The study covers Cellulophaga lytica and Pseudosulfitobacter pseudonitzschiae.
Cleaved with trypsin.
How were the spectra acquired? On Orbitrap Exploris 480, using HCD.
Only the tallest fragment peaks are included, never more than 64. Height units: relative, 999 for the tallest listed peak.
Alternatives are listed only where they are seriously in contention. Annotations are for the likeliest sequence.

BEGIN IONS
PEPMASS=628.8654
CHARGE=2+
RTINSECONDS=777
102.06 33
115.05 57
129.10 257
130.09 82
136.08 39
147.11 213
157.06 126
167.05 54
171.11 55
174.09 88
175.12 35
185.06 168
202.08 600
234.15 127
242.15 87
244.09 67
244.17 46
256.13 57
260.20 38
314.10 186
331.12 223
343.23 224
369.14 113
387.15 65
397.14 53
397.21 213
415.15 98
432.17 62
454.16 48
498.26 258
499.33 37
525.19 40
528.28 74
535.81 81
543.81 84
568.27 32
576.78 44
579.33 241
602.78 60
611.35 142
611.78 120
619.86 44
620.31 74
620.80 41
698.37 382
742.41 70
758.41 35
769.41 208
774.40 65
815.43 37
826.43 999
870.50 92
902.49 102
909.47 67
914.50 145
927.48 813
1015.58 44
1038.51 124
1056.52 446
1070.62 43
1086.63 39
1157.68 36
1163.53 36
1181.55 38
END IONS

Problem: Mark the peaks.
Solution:
y1-H2O 129.10
y1-NH3 130.09
y1 147.11
b3-H2O 256.13
y3 343.23
y5 499.33
y10(2+) 535.81
y11(2+) 579.33
precursor-H2O(2+) 619.86
y7 742.41
b7 758.41
b8 815.43
y8 870.50
b9 914.50
y10 1070.62

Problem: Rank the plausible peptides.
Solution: VSSLKQDGVPVK
Match confidence: 0.99
Probably co-isolated: SNETGASLTYSK (2+, m/z 629.30): b2 202.08, y2 234.15, b3 331.12, y3 397.21, b4 432.17, y4 498.26, y6 698.37, y7 769.41, y8 826.43, y9 927.48, y10 1056.52